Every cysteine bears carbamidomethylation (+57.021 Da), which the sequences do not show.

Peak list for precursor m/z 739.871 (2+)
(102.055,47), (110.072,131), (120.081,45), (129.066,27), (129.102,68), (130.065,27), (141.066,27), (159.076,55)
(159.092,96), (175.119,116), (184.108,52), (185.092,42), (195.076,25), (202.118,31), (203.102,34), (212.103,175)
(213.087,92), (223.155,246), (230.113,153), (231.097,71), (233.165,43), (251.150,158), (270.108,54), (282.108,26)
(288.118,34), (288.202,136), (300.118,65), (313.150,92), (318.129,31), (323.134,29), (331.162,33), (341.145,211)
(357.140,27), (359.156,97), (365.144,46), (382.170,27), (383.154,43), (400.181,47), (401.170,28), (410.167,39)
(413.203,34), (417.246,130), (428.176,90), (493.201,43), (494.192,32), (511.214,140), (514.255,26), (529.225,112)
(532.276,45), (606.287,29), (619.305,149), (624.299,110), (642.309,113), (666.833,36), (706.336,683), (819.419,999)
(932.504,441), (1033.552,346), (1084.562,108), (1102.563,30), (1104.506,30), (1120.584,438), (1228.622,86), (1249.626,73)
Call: AGTESTIISSDELR
Conf.: 0.99
Mods: none; Molecular formula: C60H103N17O26; Calculated mass: 1477.7260 Da; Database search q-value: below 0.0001; From protein: L-lysine 6-oxidase (CCNA_00591, A0A0H3C436); Organism: Caulobacter vibrioides; Neutral mass: 1477.727 Da
Labelled peaks: {"y1": 175.119, "y2": 288.202, "y3": 417.246, "y4": 532.276, "y5": 619.305, "y6": 706.336, "y7": 819.419, "y8": 932.504, "y9": 1033.552, "y10": 1120.584, "y11": 1249.626, "b2": 129.066, "b3": 230.113, "b4": 359.156, "y10-H2O": 1102.563, "y12-H2O++": 666.833, "b3-H2O": 212.103, "b4-H2O": 341.145, "b5-H2O": 428.176, "b6-H2O": 529.225, "b7-H2O": 642.309, "a3": 202.118, "a4": 331.162, "internal-GT-H2O": 141.066, "internal-GT": 159.076, "internal-TE-CO": 203.102, "internal-TE-H2O": 213.087, "internal-TE": 231.097, "internal-GTE-H2O": 270.108, "internal-GTE": 288.118, "internal-TES-H2O": 300.118, "internal-TES": 318.129, "Imm-E": 102.055}

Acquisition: Species of origin: Caulobacter vibrioides. Enzymatic digestion was performed using trypsin. Tandem mass spectra were obtained on Q Exactive Plus by means of HCD fragmentation.